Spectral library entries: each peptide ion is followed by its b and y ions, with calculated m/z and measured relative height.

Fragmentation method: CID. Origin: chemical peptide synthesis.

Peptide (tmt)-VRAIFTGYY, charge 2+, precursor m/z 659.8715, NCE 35
(569.335 10000) [b8(2+)];
(487.803 4500) [b7(2+)];
(974.598 3501) [b7];
(556.377 2400) [b3];
(650.282 1400) [y5];
(1137.662 1200) [b8];
(816.529 1100) [b5];
(459.292 800) [b6(2+)];
(345.145 700) [y2];
(917.577 700) [b6];
(408.768 600) [b5(2+)];
(669.461 500) [b4];
(990.504 400) [y8];
(329.239 300) [b1];
(335.234 300) [b4(2+)];
(485.340 300) [b2];
(503.214 300) [y4]

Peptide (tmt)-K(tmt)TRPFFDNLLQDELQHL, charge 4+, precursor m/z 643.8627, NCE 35
(789.464 10000) [b9(2+)];
(526.645 6602) [b9(3+)];
(846.006 4800) [b10(2+)];
(732.922 4399) [b8(2+)];
(607.026 4299) [b11(3+)];
(450.936 3601) [b7(3+)];
(882.432 2600) [y7];
(564.340 2500) [b10(3+)];
(688.476 2400) [b2];
(754.373 2400) [y6];
(488.950 2000) [b8(3+)];
(864.933 2000) [y14(2+)];
(768.763 1801) [b15(3+)];
(675.900 1000) [b7(2+)];
(554.803 900) [y9(2+)];
(995.516 700) [y8];
(269.161 600) [y2];
(510.303 500) [y4];
(587.428 500) [b1];
(1032.070 500) [b13(2+)];
(628.992 400) [y15(3+)];
(726.077 400) [b14(3+)];
(814.450 400) [b16(3+)];
(441.719 300) [y7(2+)];
(498.261 300) [y8(2+)];
(910.035 300) [b11(2+)];
(967.549 300) [b12(2+)];
(1088.698 300) [b5];
(397.219 200) [y3];
(1222.643 200) [y10];
(344.742 100) [b2(2+)];
(544.853 100) [b5(2+)];
(618.387 100) [b6(2+)];
(742.873 100) [y12(2+)]

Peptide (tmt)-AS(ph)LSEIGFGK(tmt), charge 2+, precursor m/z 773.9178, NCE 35
(637.387 10000) [y4];
(750.471 9199) [y5];
(966.546 7402) [y7];
(1079.630 6602) [y8];
(483.777 6299) [y7(2+)];
(910.448 4199) [b6];
(376.276 3899) [y1];
(967.470 3899) [b7];
(879.514 3401) [y6];
(433.297 2700) [y2];
(580.366 2300) [y3];
(301.207 1899) [b1];
(797.364 1600) [b5];
(581.290 1500) [b3];
(1114.538 1500) [b8];
(1171.560 1100) [b9];
(468.206 1000) [b2];
(623.818 900) [y9(2+)];
(1246.628 700) [y9];
(668.322 600) [b4];
(540.319 300) [y8(2+)];
(440.260 100) [y6(2+)]